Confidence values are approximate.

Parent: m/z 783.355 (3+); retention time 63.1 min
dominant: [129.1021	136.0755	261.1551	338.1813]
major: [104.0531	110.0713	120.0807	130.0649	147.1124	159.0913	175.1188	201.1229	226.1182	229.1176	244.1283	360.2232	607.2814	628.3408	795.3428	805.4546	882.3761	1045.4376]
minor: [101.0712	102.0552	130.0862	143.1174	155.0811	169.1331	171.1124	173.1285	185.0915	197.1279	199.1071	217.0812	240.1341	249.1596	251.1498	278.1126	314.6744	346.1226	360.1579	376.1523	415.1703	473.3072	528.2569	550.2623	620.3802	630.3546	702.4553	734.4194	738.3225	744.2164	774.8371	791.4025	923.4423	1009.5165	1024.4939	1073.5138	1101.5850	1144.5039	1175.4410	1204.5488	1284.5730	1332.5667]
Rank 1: VEM[Oxidation]IYNHIGMVYSGMGPDYR
Estimated confidence: high, 90%
Other contenders: VEMIYNHIGM[Oxidation]VYSGMGPDYR (very low, 5%)
Localization is not certain.
Modified residues: oxidation on M3; Calculated mass: 2347.0435 Da; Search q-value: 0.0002; Source protein: Proteasome subunit alpha type-2 (Prosalpha2, P40301); Position in protein: 65-84; Species: Drosophila melanogaster; Precursor neutral mass: 2347.043 Da; Residues the ladder does not order: V1-E2, I4-I8, P17-D18
What each peak is (best match): 175.1188 y1, 338.1813 y2, 550.2623 y4, 607.2814 y5, 738.3225 y6, 795.3428 y7, 882.3761 y8, 1045.4376 y9, 1144.5039 y10, 1332.5667 y12, 229.1176 b2, 376.1523 b3, 1073.5138 b9, 1204.5488 b10, 201.1229 a2, 143.1174 int(IG-CO), 155.0811 int(GP), 171.1124 int(IG), 251.1498 int(HI), 278.1126 int(YN), 415.1703 int(YNH), 528.2569 int(IYNH), 102.0552 Imm-E, 104.0531 Imm-M, 110.0713 Imm-H, 136.0755 Imm-Y

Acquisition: Organism of origin: Drosophila melanogaster. Cleavage enzyme: trypsin. Instrument used: Q Exactive. Fragmentation used: HCD.